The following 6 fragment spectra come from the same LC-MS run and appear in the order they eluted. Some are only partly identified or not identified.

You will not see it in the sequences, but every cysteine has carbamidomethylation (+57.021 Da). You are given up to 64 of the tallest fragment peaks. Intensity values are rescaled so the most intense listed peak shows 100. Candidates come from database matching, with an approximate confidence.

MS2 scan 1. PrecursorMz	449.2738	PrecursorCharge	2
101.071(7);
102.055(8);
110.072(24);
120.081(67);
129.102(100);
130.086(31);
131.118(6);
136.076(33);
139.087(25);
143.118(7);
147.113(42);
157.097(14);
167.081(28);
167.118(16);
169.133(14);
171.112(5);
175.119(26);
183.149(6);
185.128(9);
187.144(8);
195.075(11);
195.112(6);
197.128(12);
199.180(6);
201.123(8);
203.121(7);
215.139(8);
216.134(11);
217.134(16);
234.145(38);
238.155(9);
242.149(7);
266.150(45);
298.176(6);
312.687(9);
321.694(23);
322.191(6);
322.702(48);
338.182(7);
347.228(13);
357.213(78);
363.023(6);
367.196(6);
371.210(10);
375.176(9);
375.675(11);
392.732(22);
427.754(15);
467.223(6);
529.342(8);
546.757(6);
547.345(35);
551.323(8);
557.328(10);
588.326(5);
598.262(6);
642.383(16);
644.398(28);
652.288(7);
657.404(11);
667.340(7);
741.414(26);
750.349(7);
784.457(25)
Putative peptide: no confident match

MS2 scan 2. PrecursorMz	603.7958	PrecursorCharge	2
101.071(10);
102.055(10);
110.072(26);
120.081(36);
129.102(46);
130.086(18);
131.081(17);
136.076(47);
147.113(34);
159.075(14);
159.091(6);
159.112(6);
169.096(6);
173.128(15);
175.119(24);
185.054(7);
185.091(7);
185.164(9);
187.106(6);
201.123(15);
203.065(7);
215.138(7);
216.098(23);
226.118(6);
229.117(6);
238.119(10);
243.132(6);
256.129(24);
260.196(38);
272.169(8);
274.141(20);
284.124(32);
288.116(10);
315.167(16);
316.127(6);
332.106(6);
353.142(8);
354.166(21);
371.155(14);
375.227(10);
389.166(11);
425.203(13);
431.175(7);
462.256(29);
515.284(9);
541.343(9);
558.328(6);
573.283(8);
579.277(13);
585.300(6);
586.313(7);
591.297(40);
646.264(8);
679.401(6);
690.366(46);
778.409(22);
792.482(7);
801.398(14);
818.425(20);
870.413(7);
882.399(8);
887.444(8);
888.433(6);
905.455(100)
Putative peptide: (fo)-SSVSQVESDLK (75%); else S(fo)SVSQVESDLK (10%); else SS(fo)VSQVESDLK (10%)
Protein: Cytoskeleton-associated protein 4 (Ckap4, Q8BMK4)
Position in protein: 514-524
Matched peaks (first sequence):
101.071 → imm Q
102.055 → imm E
129.102 → y1-H2O
130.086 → y1-NH3
147.113 → y1
159.112 → int(SV-CO)
169.096 → int(SV-H2O)
185.054 → b2-H2O
187.106 → int(SV)
201.123 → int(VE-CO)
203.065 → b2
216.098 → int(SQ)
229.117 → int(VE)
260.196 → y2
274.141 → a3
284.124 → b3-H2O
315.167 → int(VSQ)
332.106 → int(ESD)
371.155 → b4-H2O
375.227 → y3
389.166 → b4
431.175 → int(VESD)
462.256 → y4
573.283 → y5-H2O
591.297 → y5
690.366 → y6
801.398 → y7-NH3
818.425 → y7
887.444 → y8-H2O
888.433 → y8-NH3
905.455 → y8

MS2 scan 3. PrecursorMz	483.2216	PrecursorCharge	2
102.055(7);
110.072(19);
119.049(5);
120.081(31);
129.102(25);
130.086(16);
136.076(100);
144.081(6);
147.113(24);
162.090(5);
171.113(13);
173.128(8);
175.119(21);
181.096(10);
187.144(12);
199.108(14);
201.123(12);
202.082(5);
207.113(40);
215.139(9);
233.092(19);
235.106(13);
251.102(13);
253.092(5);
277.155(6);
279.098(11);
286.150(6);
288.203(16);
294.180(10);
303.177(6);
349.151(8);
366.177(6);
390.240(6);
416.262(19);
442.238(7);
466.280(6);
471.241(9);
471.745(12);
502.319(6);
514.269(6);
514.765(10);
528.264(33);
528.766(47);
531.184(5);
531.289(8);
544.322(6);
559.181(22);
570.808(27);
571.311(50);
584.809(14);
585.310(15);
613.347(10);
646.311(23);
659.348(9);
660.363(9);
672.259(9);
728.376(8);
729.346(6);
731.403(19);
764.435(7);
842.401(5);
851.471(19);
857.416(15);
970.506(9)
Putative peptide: (fo)-DYDHLFK (70%)
Matched peaks:
110.072 → imm H
120.081 → imm F
129.102 → y1-H2O
130.086 → y1-NH3
136.076 → imm Y
147.113 → y1
277.155 → y2-NH3
279.098 → a2
294.180 → y2
366.177 → int(DHL)
390.240 → y3-NH3
531.184 → a4
544.322 → y4
559.181 → b4
659.348 → y5
672.259 → b5

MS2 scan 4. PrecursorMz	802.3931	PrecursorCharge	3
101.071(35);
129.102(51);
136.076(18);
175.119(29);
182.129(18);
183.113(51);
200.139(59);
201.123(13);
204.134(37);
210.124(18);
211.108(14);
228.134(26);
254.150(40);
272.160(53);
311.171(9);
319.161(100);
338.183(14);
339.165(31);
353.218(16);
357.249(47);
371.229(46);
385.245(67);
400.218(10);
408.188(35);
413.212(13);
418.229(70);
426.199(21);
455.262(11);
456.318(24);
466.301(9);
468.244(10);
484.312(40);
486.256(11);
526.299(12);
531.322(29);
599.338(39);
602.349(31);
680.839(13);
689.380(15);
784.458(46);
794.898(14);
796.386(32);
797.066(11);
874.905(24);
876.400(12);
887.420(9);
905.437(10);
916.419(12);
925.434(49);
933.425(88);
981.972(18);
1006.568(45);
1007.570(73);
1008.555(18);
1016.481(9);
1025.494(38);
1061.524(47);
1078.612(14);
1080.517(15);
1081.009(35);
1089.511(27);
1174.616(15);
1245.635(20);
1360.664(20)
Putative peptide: QVQSLTCEVDALKGTNES(fo)LER (55%); else QVQSLTCEVDALKGT(fo)NESLER (30%)
Protein: Vimentin (Vim, P20152)
Position in protein: 322-342
Matched peaks (first sequence):
101.071 → a1
175.119 → y1
200.139 → a2
210.124 → b2-H2O
211.108 → b2-NH3
228.134 → b2
338.183 → b3-H2O
339.165 → b3-NH3
400.218 → y3-NH3
426.199 → b4-NH3
680.839 → y12++
794.898 → y14++
796.386 → parent-H2O+++
874.905 → y15++
876.400 → y7
916.419 → y16-H2O++
925.434 → y16++
933.425 → y8
981.972 → y17++
1016.481 → y18-H2O++
1025.494 → y18++
1061.524 → y9
1080.517 → y19-H2O++
1081.009 → y19-NH3++
1089.511 → y19++
1174.616 → y10
1245.635 → y11
1360.664 → y12

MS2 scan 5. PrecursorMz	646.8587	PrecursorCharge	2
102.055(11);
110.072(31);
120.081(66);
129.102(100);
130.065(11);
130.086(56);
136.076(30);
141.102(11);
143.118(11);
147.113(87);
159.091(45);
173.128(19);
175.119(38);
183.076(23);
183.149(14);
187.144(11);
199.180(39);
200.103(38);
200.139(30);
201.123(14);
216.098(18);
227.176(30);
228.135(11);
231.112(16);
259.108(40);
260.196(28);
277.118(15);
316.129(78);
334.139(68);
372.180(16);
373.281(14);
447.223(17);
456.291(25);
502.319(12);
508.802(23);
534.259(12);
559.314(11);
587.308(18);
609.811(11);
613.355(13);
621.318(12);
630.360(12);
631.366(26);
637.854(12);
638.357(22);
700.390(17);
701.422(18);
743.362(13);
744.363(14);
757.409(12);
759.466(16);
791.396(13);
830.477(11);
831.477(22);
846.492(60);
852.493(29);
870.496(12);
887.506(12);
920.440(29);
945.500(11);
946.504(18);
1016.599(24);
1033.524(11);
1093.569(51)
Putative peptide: (fo)-FTGLSKEELLK (80%); else FT(fo)GLSKEELLK (5%)
Protein: Amino acid transporter heavy chain SLC3A2 (Slc3a2, P10852)
Position in protein: 54-64
Matched peaks (first sequence):
102.055 → imm E
120.081 → imm F
129.102 → y1-H2O
130.086 → y1-NH3
147.113 → y1
173.128 → int(LS-CO)
199.180 → int(LL-CO)
201.123 → int(LS)
227.176 → int(LL)
259.108 → b2-H2O
260.196 → y2
277.118 → b2
316.129 → b3-H2O
334.139 → b3
372.180 → int(EEL)
373.281 → y3
447.223 → b4
502.319 → y4
508.802 → y9++
534.259 → b5
613.355 → y5-H2O
631.366 → y5
637.854 → parent-H2O++
759.466 → y6
791.396 → b7
846.492 → y7
920.440 → b8
1016.599 → y9
1033.524 → b9

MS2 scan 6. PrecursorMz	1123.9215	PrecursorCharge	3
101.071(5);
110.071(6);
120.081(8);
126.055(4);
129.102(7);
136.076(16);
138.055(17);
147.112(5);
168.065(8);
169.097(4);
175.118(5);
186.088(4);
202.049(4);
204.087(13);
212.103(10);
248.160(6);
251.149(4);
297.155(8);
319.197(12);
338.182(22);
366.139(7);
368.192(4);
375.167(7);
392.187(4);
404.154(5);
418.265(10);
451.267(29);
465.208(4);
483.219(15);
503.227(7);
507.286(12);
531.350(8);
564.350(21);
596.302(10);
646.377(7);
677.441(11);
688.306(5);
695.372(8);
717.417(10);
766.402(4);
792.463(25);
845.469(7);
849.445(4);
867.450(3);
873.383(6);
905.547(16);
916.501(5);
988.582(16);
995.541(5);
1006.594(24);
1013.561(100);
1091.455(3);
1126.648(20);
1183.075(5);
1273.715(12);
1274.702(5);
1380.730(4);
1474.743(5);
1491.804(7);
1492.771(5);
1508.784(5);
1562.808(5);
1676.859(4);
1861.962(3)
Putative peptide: SIHIILDLTPNYQGQNAW(diox)FLPAQADIVATK (90%)
Matched intensity: 81%
Bonds covered: 22 of 29
Protein: Amino acid transporter heavy chain SLC3A2 (Slc3a2, P10852)
Position in protein: 194-223
Stretches of unproven order: S1-H3, P10-Q13, G14-Q15, A17-W18
Matched peaks:
101.071 → imm Q
110.071 → imm H
120.081 → imm F
129.102 → y1-H2O
136.076 → imm Y
147.112 → y1
169.097 → int(PA)
186.088 → int(QG)
212.103 → int(PN)
248.160 → y2
251.149 → int(IH)
297.155 → int(PAQ)
319.197 → y3
338.182 → b3
368.192 → int(PAQA)
375.167 → int(PNY)
404.154 → int(NAW(diox))
418.265 → y4
451.267 → b4
483.219 → int(PAQAD)
503.227 → int(PNYQ)
507.286 → y10++
531.350 → y5
564.350 → b5
596.302 → int(PAQADI)
646.377 → y6
677.441 → b6
688.306 → int(PNYQGQ)
717.417 → y7
792.463 → b7
845.469 → y8
905.547 → b8
916.501 → y9
988.582 → b9-H2O
995.541 → y10-H2O
1006.594 → b9
1013.561 → y10
1126.648 → y11
1273.715 → y12
1474.743 → y13-NH3
1562.808 → y14
1676.859 → y15
1861.962 → y17

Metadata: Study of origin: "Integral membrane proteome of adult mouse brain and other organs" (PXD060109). organism=Mus musculus. Experimental condition: genotype: wild type; material: spleen; extract: integral membrane fraction (carbonate-extracted); time: adult. The protease here was trypsin.